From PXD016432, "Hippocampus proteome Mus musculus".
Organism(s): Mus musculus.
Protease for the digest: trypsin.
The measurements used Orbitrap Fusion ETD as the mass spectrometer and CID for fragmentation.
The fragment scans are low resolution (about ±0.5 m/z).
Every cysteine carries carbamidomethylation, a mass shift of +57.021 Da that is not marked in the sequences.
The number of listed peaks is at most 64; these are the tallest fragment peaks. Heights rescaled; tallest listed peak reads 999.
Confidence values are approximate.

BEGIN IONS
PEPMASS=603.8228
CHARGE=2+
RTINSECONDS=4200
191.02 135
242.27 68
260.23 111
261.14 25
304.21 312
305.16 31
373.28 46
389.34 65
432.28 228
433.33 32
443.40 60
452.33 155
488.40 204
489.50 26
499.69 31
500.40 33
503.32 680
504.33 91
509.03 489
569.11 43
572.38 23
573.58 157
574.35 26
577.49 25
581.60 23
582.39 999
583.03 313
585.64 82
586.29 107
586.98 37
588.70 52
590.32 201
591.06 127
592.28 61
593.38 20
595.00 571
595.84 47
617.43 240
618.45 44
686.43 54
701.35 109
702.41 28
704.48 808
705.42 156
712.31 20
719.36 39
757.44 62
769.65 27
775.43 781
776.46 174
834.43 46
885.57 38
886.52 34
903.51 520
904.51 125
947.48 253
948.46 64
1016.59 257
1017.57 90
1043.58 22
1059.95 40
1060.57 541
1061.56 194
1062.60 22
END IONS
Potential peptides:
  [Carbamyl]-FLQASEDLLK (confidence 90%)
Modified residues: carbamylation on the N-terminus
Formula: C54H87N13O18
Theoretical neutral mass: 1205.6292 Da
Matched intensity: 76%
Cleavages seen: 9 of 9
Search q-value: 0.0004
Observed mass: 1205.631 Da
Residues whose order the peaks leave open: none
Peak assignments: b1 191.02, y2-H2O 242.27, y2 260.23, b2 304.21, y3 373.28, b3 432.28, b3 M+1 433.33, y8^2 452.33, y4 488.40, y4 M+1 489.50, b4 503.32, b4 M+1 504.33, y9^2 509.03, b5-H2O 572.38, b5 590.32, p-H2O^2 595.00, y5 617.43, y5 M+1 618.45, y6-H2O 686.43, b6-H2O 701.35, y6 704.48, y6 M+1 705.42, b6 719.36, y7-H2O 757.44, y7 775.43, y7 M+1 776.46, b7 834.43, y8-H2O 885.57, y8 903.51, y8 M+1 904.51, b8 947.48, b8 M+1 948.46, y9 1016.59, y9 M+1 1017.57, b9-NH3 1043.58, b9 1060.57, b9 M+1 1061.56